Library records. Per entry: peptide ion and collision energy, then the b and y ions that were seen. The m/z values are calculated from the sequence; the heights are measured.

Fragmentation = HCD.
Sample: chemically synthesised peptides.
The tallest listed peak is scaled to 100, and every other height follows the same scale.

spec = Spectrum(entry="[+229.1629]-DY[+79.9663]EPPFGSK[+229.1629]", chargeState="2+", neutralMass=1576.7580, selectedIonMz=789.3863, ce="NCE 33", MZ=np.array([345.197,376.276,431.255,463.308,520.329,588.227,667.398,717.269,764.450,814.322,861.503,990.546,1058.443,1115.465,1233.575]), height=np.array([27,35,12,13,23,19,5,100,24,14,98,4,11,5,4]), annotation=["b1","y1","y6(2+)","y2","y3","b2","y4","b3","y5","b4","y6","y7","b6","b7","y8"])

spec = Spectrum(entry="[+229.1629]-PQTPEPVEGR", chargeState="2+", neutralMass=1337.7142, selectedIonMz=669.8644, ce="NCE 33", MZ=np.array([175.119,232.140,361.183,455.282,556.329,557.304,782.425,783.400,884.447,978.546,1012.506,1107.588,1164.610]), height=np.array([23,100,5,28,52,89,98,73,13,16,5,37,10]), annotation=["y1","y2","y3","b2","b3","y5","b5","y7","y8","b7","y9","b8","b9"])

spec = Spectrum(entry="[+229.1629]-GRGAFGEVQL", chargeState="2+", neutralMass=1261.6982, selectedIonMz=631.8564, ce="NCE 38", MZ=np.array([132.102,260.160,359.229,359.714,388.224,443.293,452.746,502.280,566.309,571.351,718.420,775.441,904.484,1003.552,1131.611]), height=np.array([5,8,1,3,6,3,100,27,43,1,2,4,35,10,2]), annotation=["y1","y2","y3","b5(2+)","b6(2+)","b2","b7(2+)","b8(2+)","b9(2+)","b4","b5","b6","b7","b8","b9"])

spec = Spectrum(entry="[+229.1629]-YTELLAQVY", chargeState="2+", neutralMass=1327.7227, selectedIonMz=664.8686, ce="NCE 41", MZ=np.array([182.081,281.150,393.234,494.281,623.324,736.408,849.492,920.529,1048.588]), height=np.array([9,4,7,5,68,100,51,21,4]), annotation=["y1","y2","b1","b2","b3","b4","b5","b6","b7"])